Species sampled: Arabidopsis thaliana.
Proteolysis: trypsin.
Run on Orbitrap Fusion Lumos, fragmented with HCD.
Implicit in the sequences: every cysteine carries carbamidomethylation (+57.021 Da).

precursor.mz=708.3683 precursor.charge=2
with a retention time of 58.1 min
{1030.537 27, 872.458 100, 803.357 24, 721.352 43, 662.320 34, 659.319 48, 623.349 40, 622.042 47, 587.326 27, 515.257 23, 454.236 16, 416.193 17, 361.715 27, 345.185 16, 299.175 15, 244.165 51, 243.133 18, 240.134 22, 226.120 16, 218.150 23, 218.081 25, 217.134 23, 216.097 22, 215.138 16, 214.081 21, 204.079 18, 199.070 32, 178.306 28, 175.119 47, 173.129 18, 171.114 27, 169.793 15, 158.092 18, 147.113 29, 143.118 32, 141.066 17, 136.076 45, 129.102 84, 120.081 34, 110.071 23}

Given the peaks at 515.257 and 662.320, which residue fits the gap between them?
For a gap of 147.063, the match is phenylalanine (F), with residue mass 147.068.

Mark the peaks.
y1 175.119 | y4 515.257 | y5 662.320 | y7 872.458 | y9 1030.537 | b2 171.114 | y1-NH3 158.092 | b3-H2O 240.134 | a2 143.118 | imm F 120.081

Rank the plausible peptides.
1. AVSQSAPLFPENR, 0.99

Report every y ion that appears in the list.
y1, y4, y5, y7 and y9.